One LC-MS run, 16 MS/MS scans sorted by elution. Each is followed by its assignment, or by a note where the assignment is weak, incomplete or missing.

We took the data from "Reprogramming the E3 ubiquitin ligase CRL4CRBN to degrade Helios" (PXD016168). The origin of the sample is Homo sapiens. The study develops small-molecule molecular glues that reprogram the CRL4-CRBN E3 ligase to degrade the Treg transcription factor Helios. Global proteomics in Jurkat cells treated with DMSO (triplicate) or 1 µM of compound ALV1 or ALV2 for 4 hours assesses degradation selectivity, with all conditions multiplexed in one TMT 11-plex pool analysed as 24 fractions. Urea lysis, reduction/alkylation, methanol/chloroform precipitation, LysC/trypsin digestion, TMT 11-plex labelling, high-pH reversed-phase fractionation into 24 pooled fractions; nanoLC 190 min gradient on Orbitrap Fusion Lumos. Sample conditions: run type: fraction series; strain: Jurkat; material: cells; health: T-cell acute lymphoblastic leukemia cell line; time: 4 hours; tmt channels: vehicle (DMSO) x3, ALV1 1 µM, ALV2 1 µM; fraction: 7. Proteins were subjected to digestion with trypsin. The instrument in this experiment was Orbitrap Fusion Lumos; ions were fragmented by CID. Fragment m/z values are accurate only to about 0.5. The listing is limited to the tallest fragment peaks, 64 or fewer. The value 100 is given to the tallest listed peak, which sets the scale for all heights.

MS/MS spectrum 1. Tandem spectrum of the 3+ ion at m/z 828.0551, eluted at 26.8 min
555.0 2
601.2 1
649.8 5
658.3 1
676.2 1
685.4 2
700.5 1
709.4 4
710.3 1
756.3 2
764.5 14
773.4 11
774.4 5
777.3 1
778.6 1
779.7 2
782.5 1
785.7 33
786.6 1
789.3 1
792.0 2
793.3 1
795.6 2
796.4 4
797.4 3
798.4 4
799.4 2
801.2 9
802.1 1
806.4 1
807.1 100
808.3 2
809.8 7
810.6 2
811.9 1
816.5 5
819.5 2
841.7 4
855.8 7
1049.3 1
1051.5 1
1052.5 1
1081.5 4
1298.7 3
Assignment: (tmt)-ENQGPAPQGMIM(diox)GHPPQEM(ox)R [doubtful]; else (tmt)-ENQGPAPQGM(diox)IMGHPPQEM(ox)R [doubtful]
Observed mass: 2481.143 Da
Annotation, taking the likeliest candidate: 773.4 y6; 774.4 y6 iso1; 798.4 a6

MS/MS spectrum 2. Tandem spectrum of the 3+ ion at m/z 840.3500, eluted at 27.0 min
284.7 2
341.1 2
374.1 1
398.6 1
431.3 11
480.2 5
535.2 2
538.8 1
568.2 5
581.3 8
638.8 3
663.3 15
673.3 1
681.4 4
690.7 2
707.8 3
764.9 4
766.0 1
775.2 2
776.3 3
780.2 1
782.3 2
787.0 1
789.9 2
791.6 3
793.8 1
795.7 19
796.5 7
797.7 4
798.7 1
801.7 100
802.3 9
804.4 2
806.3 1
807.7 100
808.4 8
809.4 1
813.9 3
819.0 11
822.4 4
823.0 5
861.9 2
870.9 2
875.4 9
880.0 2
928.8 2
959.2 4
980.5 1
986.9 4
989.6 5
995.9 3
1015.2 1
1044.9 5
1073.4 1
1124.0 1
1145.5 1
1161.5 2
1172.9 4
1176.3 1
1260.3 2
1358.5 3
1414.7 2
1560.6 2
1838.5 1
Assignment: (tmt)-SSMQPDNSS(ph)DSDYDLHGAQR [fairly confident]; else (tmt)-SSMQPDNS(ph)SDSDYDLHGAQR [doubtful]
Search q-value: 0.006; Observed mass: 2518.028 Da; Order not fixed by the main ion series: S1-Q4, P5-D6, S8-S9, S11-D12, G17-Q19
Annotation, taking the likeliest candidate: 431.3 y4; 480.2 y8++; 568.2 y5; 581.3 y10++; 638.8 y11++; 663.3 b4; 681.4 y6; 796.5 y7; 797.7 y7 iso1; 807.7 precursor-H3PO4+++; 823.0 y14++; 875.4 b6; 880.0 y16-H3PO4++; 989.6 b7; 995.9 b16-H3PO4++; 1044.9 b16++; 1145.5 b9-H3PO4; 1172.9 b19++; 1358.5 b10; 1560.6 b12

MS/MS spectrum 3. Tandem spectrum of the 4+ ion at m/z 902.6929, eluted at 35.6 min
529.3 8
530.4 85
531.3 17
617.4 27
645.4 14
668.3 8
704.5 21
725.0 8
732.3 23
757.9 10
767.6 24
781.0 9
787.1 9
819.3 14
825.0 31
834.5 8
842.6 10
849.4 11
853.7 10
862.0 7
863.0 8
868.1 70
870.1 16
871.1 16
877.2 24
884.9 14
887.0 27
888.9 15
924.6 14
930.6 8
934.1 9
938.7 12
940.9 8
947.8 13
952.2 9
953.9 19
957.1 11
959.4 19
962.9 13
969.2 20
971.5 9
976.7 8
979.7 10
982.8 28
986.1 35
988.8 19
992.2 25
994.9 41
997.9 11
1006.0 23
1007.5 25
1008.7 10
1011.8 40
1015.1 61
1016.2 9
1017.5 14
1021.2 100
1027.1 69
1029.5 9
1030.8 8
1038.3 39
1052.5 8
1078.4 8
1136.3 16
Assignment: unknown
Observed mass: 3606.742 Da

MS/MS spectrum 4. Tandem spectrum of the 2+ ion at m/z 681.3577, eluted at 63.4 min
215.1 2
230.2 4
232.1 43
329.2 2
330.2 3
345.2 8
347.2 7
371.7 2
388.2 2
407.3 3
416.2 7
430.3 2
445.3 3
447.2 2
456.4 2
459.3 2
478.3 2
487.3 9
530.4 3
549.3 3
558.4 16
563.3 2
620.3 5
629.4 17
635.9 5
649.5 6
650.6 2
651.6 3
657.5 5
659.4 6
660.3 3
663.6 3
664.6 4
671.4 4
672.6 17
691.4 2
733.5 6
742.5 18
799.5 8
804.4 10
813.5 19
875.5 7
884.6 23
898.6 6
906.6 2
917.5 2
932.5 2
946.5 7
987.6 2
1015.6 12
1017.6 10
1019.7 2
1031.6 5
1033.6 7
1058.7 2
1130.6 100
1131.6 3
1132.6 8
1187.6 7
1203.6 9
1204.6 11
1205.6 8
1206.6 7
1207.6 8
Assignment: (tmt)-DAAAALAAMN(deam)GR [confident]
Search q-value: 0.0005; Observed mass: 1360.701 Da; Order not fixed by the main ion series: none
Annotation: 215.1 y2-NH3; 232.1 y2; 329.2 y3-H2O; 330.2 y3-NH3; 345.2 b1; 347.2 y3; 388.2 a2; 416.2 b2; 478.3 y4; 487.3 b3; 530.4 a4; 549.3 y5; 558.4 b4; 620.3 y6; 629.4 b5; 672.6 precursor-H2O++; 733.5 y7; 742.5 b6; 804.4 y8; 813.5 b7; 875.5 y9; 884.6 b8; 946.5 y10; 1015.6 b9; 1017.6 y11; 1130.6 b10; 1131.6 b10 iso1; 1187.6 b11

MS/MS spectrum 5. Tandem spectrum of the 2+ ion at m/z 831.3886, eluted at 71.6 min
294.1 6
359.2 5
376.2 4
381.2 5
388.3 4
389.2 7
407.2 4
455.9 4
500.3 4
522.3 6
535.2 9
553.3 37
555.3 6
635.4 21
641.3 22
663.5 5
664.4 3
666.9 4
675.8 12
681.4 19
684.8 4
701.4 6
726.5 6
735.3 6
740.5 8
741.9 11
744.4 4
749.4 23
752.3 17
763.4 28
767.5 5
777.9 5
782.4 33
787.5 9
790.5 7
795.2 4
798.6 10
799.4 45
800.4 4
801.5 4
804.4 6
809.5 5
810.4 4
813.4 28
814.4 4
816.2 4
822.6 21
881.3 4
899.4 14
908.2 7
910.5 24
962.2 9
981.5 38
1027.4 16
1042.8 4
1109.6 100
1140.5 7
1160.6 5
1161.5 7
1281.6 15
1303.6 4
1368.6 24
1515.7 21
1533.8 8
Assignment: (tmt)-EYLQM(ox)AQN(deam)GSFQ [fairly confident]
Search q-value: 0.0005; Observed mass: 1660.763 Da; Order not fixed by the main ion series: N8-G9
Annotation: 294.1 y2; 359.2 b1; 381.2 y3; 522.3 b2; 535.2 y5-H2O; 553.3 y5; 635.4 b3; 681.4 y6; 735.3 y7-NH3; 752.3 y7; 763.4 b4; 822.6 precursor-H2O++; 881.3 y8-H2O; 899.4 y8; 910.5 b5; 981.5 b6; 1027.4 y9; 1109.6 b7; 1140.5 y10; 1281.6 b9; 1303.6 y11; 1368.6 b10; 1515.7 b11

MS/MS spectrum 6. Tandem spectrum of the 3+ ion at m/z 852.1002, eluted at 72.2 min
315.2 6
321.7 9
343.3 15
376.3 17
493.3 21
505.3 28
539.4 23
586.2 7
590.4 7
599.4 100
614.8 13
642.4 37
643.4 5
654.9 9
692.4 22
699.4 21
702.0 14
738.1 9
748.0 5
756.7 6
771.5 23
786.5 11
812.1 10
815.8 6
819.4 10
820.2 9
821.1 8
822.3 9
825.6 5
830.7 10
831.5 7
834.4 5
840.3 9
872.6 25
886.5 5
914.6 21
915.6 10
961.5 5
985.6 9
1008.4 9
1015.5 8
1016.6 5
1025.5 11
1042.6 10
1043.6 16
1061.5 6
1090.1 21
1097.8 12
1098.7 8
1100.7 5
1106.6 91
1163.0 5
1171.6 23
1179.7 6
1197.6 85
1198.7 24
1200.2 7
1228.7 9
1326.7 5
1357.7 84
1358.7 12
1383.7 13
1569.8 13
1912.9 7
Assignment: (tmt)-LPVC(cam)SQQQ(deam)GEPDLTEHEK(tmt) [tentative]; else (tmt)-LPVC(cam)SQQ(deam)QGEPDLTEHEK(tmt) [doubtful]; else (tmt)-LPVC(cam)SQ(deam)QQGEPDLTEHEK(tmt) [doubtful]
Observed mass: 2553.279 Da
Annotation, taking the likeliest candidate: 315.2 a1; 321.7 y3++; 343.3 b1; 376.3 y1; 493.3 y6++; 505.3 y2; 539.4 b3; 586.2 b8++; 599.4 y8++; 614.8 b9++; 642.4 y3; 643.4 y3 iso1; 654.9 y9-H2O++; 692.4 y10++; 699.4 b4; 738.1 y17+++; 748.0 y11-H2O++; 756.7 y11++; 771.5 y4; 786.5 b5; 812.1 y12-H2O++; 872.6 y5; 886.5 a6; 914.6 b6; 915.6 b6 iso1; 985.6 y6; 1008.4 y15++; 1025.5 b16++ or b7-NH3; 1042.6 b7; 1090.1 b17++; 1097.8 y17-H2O++; 1100.7 y7; 1106.6 y17++; 1171.6 b8; 1179.7 y8-H2O; 1197.6 y8; 1198.7 y8 iso1; 1228.7 b9; 1326.7 y9; 1357.7 b10; 1358.7 b10 iso1; 1383.7 y10; 1569.8 b12; 1912.9 b15

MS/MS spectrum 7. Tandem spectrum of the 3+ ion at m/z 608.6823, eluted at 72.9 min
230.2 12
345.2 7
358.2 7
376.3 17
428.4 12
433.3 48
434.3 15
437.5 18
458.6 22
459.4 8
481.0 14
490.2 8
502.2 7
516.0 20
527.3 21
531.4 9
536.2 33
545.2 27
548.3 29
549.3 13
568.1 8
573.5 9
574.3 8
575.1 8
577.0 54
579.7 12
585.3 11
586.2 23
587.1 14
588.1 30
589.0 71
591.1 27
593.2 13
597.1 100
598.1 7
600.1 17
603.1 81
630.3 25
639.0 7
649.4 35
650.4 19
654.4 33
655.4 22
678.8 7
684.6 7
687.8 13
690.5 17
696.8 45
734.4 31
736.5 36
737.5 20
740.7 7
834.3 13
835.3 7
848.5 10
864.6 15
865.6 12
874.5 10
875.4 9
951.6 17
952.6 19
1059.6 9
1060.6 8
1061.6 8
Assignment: (tmt)-DIPVPLSHSTN(deam)GK(tmt) [confident]
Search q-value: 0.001; Observed mass: 1823.025 Da; Order not fixed by the main ion series: I2-V4, P5-L6
Annotation: 345.2 b1; 358.2 y1-H2O; 376.3 y1; 428.4 y6-H2O++; 433.3 y2; 434.3 y2 iso1; 437.5 y6++; 481.0 y7++; 527.3 a3; 548.3 y3; 549.3 y3 iso1; 603.1 precursor-H2O+++; 639.0 b10++; 649.4 y4; 650.4 y4 iso1; 654.4 b4; 696.8 b11++; 736.5 y5; 737.5 y5 iso1; 740.7 y12++; 864.6 b6; 951.6 b7

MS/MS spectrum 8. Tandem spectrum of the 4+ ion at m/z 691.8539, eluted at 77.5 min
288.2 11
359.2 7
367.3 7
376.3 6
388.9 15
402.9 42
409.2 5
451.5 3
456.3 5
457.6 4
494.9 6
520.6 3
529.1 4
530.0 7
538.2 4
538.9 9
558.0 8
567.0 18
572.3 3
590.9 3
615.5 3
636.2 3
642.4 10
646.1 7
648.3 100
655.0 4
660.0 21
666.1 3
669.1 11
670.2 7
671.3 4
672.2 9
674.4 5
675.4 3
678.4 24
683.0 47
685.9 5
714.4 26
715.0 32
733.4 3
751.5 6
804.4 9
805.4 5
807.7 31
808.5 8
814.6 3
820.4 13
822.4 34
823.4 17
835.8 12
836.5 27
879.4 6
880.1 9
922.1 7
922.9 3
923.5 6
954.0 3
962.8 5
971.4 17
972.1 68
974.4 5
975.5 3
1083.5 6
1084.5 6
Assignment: (tmt)-EPPPTAPSSGWGPAGSRPESSVDLR via the M+1 peak [confident]
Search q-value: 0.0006; Observed mass: 2763.386 Da (M+1 peak); Order not fixed by the main ion series: P3-T5, P7-S8, P13-D23, L24-R25
Annotation: 288.2 y2; 359.2 b1; 456.3 b2; 538.9 y15+++; 558.0 y16+++; 572.3 y5-NH3; 648.3 y19+++; 669.1 b11++; 685.9 y13++; 714.4 y14++; 733.4 b5-H2O; 751.5 b5; 804.4 b6-H2O; 807.7 y15++; 822.4 b6; 823.4 b6 iso1; 835.8 y16++; 879.4 y17++

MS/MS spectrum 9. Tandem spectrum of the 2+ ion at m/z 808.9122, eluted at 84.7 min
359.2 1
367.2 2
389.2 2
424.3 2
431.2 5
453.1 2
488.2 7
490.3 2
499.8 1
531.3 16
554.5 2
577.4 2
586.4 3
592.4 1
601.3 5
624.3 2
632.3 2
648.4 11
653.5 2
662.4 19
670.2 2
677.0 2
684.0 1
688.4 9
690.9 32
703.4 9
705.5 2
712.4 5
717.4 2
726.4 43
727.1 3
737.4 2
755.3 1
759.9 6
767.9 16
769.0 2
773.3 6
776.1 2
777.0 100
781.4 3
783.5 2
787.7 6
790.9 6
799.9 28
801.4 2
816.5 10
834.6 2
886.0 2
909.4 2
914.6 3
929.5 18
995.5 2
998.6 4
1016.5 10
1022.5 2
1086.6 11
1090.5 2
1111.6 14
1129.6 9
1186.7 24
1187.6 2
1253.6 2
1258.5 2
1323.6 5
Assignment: (tmt)-EGDTAILSLGHGAM(ox) [confident]
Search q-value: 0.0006; Observed mass: 1615.810 Da; Order not fixed by the main ion series: E1-D3, T4-A5
Annotation: 431.2 y4; 488.2 y5; 531.3 b3; 601.3 y6; 662.4 b11++; 688.4 y7; 690.9 b12++; 703.4 b5; 726.4 b13++; 783.5 y8-H2O; 799.9 precursor-H2O++; 801.4 y8; 816.5 b6; 929.5 b7; 998.6 b8-H2O; 1016.5 b8; 1086.6 y11; 1111.6 b9-H2O; 1129.6 b9; 1186.7 b10; 1187.6 b10 iso1; 1323.6 b11

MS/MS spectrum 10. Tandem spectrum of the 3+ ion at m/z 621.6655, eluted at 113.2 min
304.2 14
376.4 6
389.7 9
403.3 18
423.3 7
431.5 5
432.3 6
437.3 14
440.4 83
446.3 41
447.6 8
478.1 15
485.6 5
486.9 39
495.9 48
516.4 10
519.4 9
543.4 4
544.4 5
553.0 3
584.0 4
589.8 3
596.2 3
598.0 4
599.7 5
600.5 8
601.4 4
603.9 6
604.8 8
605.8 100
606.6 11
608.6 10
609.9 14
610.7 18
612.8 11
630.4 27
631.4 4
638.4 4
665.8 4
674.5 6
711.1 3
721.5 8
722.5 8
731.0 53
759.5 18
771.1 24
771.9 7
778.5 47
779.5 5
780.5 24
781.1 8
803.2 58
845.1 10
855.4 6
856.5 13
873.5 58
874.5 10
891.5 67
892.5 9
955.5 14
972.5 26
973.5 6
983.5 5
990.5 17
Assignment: (tmt)-FAASDGIVNENLVER [confident]
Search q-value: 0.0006; Observed mass: 1861.975 Da; Order not fixed by the main ion series: F1-A3, S4-D5
Annotation: 304.2 y2; 403.3 y3; 437.3 y7++ or b7-H2O++; 446.3 b7++; 486.9 y8++; 495.9 b8++; 516.4 y4; 519.4 b3; 543.4 y9++; 553.0 b9++; 630.4 y5; 631.4 y5 iso1; 674.5 b11++; 721.5 b5; 731.0 b12++; 759.5 y6; 778.5 b6; 779.5 b6 iso1; 780.5 b13++; 845.1 b14++; 856.5 y7-NH3; 873.5 y7; 874.5 y7 iso1; 891.5 b7; 892.5 b7 iso1; 955.5 y8-NH3; 972.5 y8; 973.5 y8 iso1; 990.5 b8

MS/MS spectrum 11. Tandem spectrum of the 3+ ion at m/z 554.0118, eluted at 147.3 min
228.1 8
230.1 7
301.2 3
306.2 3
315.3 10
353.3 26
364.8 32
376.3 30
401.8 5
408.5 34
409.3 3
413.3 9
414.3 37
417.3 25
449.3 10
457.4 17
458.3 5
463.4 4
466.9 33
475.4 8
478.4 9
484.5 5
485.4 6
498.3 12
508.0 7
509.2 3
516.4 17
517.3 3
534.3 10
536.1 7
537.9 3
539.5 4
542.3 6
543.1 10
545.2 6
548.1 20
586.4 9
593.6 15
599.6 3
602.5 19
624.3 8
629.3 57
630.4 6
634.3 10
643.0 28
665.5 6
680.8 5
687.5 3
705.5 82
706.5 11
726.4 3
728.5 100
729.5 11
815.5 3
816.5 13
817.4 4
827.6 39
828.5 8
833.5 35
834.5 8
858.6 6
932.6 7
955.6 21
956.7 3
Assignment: (tmt)-GQTLVVQFT(-h2o)VK(tmt) [leaning]
Observed mass: 1659.014 Da
Annotation: 315.3 b4++; 353.3 y4++; 364.8 b5++; 376.3 y1; 408.5 y5-H2O++; 414.3 b6++; 417.3 y5++; 457.4 y2-H2O; 466.9 y6++; 475.4 y2; 478.4 b7++; 498.3 b3-H2O; 516.4 y7++ or b3; 543.1 b8-H2O++; 548.1 precursor-H2O+++; 593.6 b9++; 629.3 b4; 630.4 b4 iso1; 643.0 b10++; 705.5 y4; 706.5 y4 iso1; 728.5 b5; 729.5 b5 iso1; 815.5 y5-H2O; 816.5 y5-NH3; 817.4 y5-NH3 iso1; 827.6 b6; 828.5 b6 iso1; 833.5 y5; 834.5 y5 iso1; 932.6 y6; 955.6 b7; 956.7 b7 iso1

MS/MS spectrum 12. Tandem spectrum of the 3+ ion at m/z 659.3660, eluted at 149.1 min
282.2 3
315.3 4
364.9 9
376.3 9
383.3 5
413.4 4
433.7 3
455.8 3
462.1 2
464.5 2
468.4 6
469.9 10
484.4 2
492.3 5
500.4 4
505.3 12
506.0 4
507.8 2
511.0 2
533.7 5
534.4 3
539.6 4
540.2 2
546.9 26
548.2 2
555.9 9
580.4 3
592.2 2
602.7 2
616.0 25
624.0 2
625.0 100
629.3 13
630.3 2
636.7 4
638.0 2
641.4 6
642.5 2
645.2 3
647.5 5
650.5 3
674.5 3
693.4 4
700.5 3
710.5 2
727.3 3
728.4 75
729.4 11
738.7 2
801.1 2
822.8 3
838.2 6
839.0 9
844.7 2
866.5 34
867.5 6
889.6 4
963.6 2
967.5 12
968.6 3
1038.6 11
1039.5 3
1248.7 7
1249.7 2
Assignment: (tmt)-FDHVPLATPN(-nh3)GDVLIR [leaning]
Observed mass: 1975.076 Da
Annotation: 315.3 b3++; 364.9 b4++; 383.3 y3-H2O; 433.7 y8++; 469.9 b6++; 484.4 y9++; 492.3 b2; 500.4 y4; 505.3 b7++; 546.9 b8-H2O++; 555.9 b8++; 616.0 y12-H2O++; 625.0 y12++; 629.3 b3; 630.3 b3 iso1; 674.5 y13++; 710.5 b4-H2O; 728.4 b4; 729.4 b4 iso1; 866.5 y8; 867.5 y8 iso1; 967.5 y9; 968.6 y9 iso1; 1038.6 y10; 1039.5 y10 iso1; 1248.7 y12; 1249.7 y12 iso1

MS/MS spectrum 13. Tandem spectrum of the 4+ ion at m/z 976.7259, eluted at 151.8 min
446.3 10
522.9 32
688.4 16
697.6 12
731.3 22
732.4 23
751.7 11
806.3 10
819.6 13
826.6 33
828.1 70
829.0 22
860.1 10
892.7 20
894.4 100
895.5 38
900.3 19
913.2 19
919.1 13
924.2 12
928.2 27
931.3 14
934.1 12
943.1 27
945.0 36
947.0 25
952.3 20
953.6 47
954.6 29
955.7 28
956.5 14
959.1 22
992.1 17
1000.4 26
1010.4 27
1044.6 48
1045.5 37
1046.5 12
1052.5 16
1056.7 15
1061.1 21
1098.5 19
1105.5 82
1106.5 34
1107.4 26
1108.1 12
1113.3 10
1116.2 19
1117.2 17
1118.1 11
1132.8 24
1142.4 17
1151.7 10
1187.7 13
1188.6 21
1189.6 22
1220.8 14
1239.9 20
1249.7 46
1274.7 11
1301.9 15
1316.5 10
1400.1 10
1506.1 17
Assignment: (tmt)-QNMQYPNPGM(ox)GSAGNLLTEPLQQGSPQMGGQTGLR via the M+1 peak [leaning]; else (tmt)-QNMQYPNPGM(ox)GSAGN(deam)LLTEPLQQGSPQMGGQTGLR [doubtful]
Observed mass: 3902.874 Da (M+1 peak)
Annotation, taking the likeliest candidate: 446.3 y4; 522.9 y10++; 688.4 y7; 731.3 b4; 819.6 y8; 828.1 y16++; 892.7 y17++; 894.4 b5; 895.5 b5 iso1; 943.1 y18++; 953.6 b16++; 1010.4 b17++; 1044.6 y10; 1045.5 y10 iso1; 1105.5 b7; 1106.5 b7 iso1; 1113.3 y21++; 1116.2 b19-H2O++; 1188.6 y12; 1220.8 y24++; 1316.5 y13; 1400.1 y28++

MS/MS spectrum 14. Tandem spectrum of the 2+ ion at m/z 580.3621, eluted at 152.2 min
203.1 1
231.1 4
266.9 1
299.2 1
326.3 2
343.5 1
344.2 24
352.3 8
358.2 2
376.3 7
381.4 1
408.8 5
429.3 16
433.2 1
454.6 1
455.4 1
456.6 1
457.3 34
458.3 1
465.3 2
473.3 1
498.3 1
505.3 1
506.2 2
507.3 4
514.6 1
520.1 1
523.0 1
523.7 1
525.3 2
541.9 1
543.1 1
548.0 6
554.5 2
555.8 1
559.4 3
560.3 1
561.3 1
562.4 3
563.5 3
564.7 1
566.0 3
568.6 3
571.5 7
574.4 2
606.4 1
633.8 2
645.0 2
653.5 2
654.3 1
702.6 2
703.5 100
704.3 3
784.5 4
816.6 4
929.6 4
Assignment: MVLLPVMK(tmt) [confident]
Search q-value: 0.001; Observed mass: 1158.710 Da; Order not fixed by the main ion series: M1-V2, P5-V6
Annotation: 231.1 b2; 326.3 b3-H2O; 344.2 b3; 352.3 y4++; 358.2 y1-H2O; 376.3 y1; 408.8 y5++; 429.3 a4; 457.3 b4; 458.3 b4 iso1; 465.3 y6++; 507.3 y2; 571.5 precursor-H2O++; 653.5 b6; 654.3 b6 iso1; 703.5 y4; 704.3 y4 iso1; 784.5 b7; 816.6 y5; 929.6 y6

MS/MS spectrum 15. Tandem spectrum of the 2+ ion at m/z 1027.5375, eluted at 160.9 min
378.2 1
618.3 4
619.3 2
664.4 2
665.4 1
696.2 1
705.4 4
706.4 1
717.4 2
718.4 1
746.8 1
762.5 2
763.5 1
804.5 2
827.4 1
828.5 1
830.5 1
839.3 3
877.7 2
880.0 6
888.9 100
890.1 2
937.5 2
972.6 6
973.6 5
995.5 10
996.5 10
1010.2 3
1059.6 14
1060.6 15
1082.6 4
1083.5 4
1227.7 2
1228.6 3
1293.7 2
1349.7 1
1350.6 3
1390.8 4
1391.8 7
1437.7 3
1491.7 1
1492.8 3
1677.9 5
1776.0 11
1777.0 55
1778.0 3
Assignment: (tmt)-TSSISGPLSPAYTGQVPY [confident]
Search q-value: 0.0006; Observed mass: 2053.060 Da; Order not fixed by the main ion series: T1-I4, P7-L8, P10-A11, T13-Q15, P17-Y18
Annotation: 378.2 y3; 618.3 b4; 619.3 b4 iso1; 664.4 y6; 665.4 y6 iso1; 705.4 b5; 706.4 b5 iso1; 762.5 b6; 763.5 b6 iso1; 827.4 y7; 972.6 b8; 995.5 y9; 1059.6 b9; 1082.6 y10; 1083.5 y10 iso1; 1227.7 b11; 1390.8 b12; 1776.0 b16

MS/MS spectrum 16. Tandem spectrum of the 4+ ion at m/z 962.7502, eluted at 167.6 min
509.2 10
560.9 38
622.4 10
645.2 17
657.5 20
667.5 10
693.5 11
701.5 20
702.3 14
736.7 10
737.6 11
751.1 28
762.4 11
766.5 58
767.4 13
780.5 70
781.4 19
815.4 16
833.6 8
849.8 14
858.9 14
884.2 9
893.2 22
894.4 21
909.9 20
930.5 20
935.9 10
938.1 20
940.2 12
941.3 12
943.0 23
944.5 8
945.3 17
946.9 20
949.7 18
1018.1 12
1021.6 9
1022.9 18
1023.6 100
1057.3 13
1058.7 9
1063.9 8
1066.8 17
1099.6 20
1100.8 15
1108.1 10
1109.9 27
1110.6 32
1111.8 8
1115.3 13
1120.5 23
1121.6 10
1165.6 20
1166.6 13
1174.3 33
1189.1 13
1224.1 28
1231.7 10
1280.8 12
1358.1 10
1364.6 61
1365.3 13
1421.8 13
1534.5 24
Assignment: (tmt)-AQHTLPQDPAIVQSSLGSASASPFQPHVPYSPFR via the M+1 peak [leaning]
Observed mass: 3846.972 Da (M+1 peak)
Annotation: 560.9 b8++; 667.5 b4; 701.5 b11++; 736.7 y12++; 751.1 b12++; 762.4 b5-H2O; 766.5 y6; 767.4 y6 iso1; 780.5 b5; 781.4 b5 iso1; 858.9 y15++ or b14++; 938.1 y17++; 1066.8 y20++; 1099.6 y9; 1100.8 y9 iso1; 1120.5 b8; 1121.6 b8 iso1; 1174.3 y22++; 1189.1 b22++; 1364.6 y26++; 1421.8 y27++; 1534.5 y29++